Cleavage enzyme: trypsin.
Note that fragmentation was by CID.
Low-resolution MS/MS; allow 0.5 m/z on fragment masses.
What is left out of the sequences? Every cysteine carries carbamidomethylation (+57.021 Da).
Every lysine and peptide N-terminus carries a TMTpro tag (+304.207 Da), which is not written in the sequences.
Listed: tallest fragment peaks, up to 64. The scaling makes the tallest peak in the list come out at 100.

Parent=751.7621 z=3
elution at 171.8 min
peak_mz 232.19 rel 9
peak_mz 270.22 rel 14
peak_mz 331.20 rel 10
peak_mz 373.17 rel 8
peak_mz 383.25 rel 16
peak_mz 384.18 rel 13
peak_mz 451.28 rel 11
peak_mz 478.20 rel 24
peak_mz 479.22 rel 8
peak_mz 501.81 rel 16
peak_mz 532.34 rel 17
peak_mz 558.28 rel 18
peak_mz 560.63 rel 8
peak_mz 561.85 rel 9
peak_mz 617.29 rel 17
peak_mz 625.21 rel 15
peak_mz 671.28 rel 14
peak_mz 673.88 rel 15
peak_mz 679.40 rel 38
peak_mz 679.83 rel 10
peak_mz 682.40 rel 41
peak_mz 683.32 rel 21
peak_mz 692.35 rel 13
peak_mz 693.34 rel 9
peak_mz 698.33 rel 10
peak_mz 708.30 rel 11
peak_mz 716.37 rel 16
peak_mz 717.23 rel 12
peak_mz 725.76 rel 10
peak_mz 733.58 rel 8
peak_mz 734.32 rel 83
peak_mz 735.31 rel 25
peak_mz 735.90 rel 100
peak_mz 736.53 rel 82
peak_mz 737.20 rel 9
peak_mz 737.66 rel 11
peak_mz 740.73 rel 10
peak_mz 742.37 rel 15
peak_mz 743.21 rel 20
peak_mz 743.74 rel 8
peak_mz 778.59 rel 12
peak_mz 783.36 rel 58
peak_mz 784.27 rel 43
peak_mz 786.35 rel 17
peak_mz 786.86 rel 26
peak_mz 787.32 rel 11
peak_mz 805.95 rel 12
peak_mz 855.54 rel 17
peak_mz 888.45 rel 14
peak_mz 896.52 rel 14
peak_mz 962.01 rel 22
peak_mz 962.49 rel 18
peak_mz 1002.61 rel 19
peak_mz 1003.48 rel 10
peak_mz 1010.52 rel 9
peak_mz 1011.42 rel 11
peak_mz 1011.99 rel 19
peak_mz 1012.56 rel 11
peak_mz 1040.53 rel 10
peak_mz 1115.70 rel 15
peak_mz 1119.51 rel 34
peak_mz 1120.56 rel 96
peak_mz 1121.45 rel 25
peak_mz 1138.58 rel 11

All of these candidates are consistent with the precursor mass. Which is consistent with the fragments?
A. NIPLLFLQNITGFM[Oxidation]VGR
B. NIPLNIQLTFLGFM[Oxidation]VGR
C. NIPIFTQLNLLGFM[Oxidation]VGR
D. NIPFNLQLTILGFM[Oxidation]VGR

A fits best.

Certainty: 99%
Assignments: y2 232.19, y3 331.20, y4 478.20, y4 M+1 479.22, b2 532.34, y10-H2O++ 560.63, y5 625.21, b9++ 679.40, y6 682.40, y6 M+1 683.32, b10++ 735.90, b4 742.37, y7 783.36, b12-H2O++ 805.95, b5 855.54, b13++ 888.45, y8 896.52, b14++ 962.01, b6 1002.61, b6 M+1 1003.48, y9 1010.52, b16++ 1040.53, b7 1115.70, y10 1138.58